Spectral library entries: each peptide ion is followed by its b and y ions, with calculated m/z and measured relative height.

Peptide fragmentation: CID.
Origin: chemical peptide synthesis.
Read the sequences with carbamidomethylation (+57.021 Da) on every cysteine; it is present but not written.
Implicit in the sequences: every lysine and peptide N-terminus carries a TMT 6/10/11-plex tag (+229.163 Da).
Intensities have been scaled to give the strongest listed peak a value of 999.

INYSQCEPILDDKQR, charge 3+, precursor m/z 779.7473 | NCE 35
330.721 390 y3++
343.254 80 b1
388.235 549 y4++
445.748 40 y5++
457.297 100 b2
502.290 50 y6++
607.359 999 y8++
620.361 150 b3
660.435 110 y3
671.880 30 y9++
707.393 80 b4
751.895 130 y10++
775.462 20 y4
815.925 20 y11++
835.451 130 b5
859.441 140 y12++
890.489 110 y5
940.972 80 y13++
995.482 60 b6
997.994 460 y14++
1003.573 120 y6
1018.032 20 b13++
1082.061 120 b14++
1116.657 30 y7
1124.524 350 b7
1213.710 130 y8
1334.661 30 b9
1342.753 10 y9
1447.745 20 b10
1562.772 160 b11
1677.799 110 b12

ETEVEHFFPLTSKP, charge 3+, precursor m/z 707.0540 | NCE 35
436.276 53 y6++
473.328 53 y2
477.740 559 b6++
509.810 67 y7++
551.274 732 b7++
560.361 120 y3
589.303 53 b3
624.809 732 b8++
651.874 27 y9++
661.408 147 y4
673.335 80 b9++
688.371 53 b4
716.395 27 y10++
729.877 147 b10++
765.930 27 y11++
774.492 67 y5
780.401 53 b11++
817.414 253 b5
823.917 13 b12++
871.545 999 y6
954.473 93 b6
1018.613 213 y7
1101.541 67 b7
1165.682 40 y8
1248.610 67 b8

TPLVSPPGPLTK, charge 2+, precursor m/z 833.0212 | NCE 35
331.218 240 b1
376.276 80 y1
421.271 20 y6++
469.797 330 y7++
477.323 80 y2
513.313 80 y8++
541.355 190 b3
590.407 10 y3
640.423 500 b4
667.916 220 y11++
687.460 90 y4
727.455 689 b5
744.482 160 y5
841.534 230 y6
921.561 10 b7
938.587 999 y7
978.582 30 b8
1025.619 549 y8
1124.688 100 y9
1188.719 30 b10
1237.772 10 y10
1289.767 30 b11
1334.824 450 y11

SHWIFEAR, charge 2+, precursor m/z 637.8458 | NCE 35
246.156 639 y2
317.202 140 b1
318.179 10 y5++
375.199 30 y3
377.216 130 b4++
450.750 110 b5++
454.261 250 b2
479.748 20 y7++
515.271 230 b6++
522.267 130 y4
550.790 120 b7++
640.340 110 b3
753.424 400 b4
821.430 280 y6
900.493 200 b5
958.489 270 y7
1029.536 999 b6
1100.573 180 b7

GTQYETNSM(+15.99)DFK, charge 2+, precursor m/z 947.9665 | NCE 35
376.276 90 y1
388.239 30 b2
516.298 90 b3
523.344 999 y2
638.371 60 y3
679.361 110 b4
785.406 20 y4
808.404 320 b5
872.439 60 y5
909.452 90 b6
986.481 20 y6
1023.494 210 b7
1087.529 120 y7
1110.526 40 b8
1216.572 50 y8
1257.562 20 b9
1372.589 430 b10
1379.635 40 y9
1507.694 10 y10
1519.657 60 b11